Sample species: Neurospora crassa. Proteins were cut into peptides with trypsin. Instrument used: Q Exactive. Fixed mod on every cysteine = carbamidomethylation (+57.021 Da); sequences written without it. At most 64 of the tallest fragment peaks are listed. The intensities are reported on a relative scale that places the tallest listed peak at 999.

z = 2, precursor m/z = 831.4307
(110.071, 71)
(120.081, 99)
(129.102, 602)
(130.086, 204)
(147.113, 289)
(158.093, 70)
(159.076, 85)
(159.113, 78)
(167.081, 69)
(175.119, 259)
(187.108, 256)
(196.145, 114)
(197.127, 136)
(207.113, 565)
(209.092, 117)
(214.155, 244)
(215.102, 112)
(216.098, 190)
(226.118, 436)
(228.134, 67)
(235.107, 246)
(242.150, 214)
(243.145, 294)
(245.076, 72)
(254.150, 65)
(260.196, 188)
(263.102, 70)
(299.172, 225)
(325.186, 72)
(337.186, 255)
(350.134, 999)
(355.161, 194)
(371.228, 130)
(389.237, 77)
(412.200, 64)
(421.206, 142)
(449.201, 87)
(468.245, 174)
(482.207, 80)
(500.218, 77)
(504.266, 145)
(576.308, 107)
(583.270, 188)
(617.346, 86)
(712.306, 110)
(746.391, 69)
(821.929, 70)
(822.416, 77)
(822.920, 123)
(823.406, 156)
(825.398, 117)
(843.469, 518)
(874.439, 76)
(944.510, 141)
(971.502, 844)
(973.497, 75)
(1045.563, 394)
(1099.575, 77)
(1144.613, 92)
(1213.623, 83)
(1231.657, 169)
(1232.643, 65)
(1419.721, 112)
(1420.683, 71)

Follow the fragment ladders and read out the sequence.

Precursor at m/z 831.4307 and 2+, hence neutral mass 1660.847 Da.

y series (read from the C-terminus; start 19.018, water plus a proton):
y1 147.113: +128.095 = K
y2 260.196: +113.083 = L/I
y3 389.237: +129.041 = E
y4 504.266: +115.029 = D
y5 617.346: +113.080 = L/I
y6 746.391: +129.045 = E
y? 874.439: +128.048 = tentatively Q, or A + G, order unknown
y? 971.502: +97.063 = P
y? 1213.623: +242.121 = tentatively E + L/I, or K + N, or N + Q, order unknown
What is left from the last y ion to MH+: 448.23 = an unresolved gap

Series: b; read from: N-terminus; start: a proton (1.007):
b2 235.107: +234.100 = tentatively A + Y, or F + S, or H + P, order unknown
b3 350.134: +115.027 = D
b4 449.201: +99.067 = V

Together the steps give <gap 234.100>DV<gap 242.121>P<gap 128.048>ELDELK, with each open stretch written as its mass. I and L are not distinguished.

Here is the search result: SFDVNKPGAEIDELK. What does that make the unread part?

234.100 = SF (calculated 234.100)
242.121 = NK (calculated 242.138)
128.048 = GA (calculated 128.059)
Total: 1660.831 Da calculated, 1660.847 Da from the precursor.

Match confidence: 0.90
Peak annotations: b3 (350.134), y9 (971.502), y1-H2O (129.102), a2 (207.113), internal PGA (226.118), y1 (147.113), b2 (235.107), y1-NH3 (130.086), internal PGAE (355.161), internal PGAEID (583.270), y2 (260.196), internal PGAEI (468.245), y4 (504.266), a4 (421.206), y3-H2O (371.228), precursor-H2O 2+ M+1 (822.920), imm(F) (120.081), b4 (449.201), y5 (617.346), y11 (1213.623), precursor-H2O 2+ (822.416), y3 (389.237), y8 (874.439), y6 (746.391)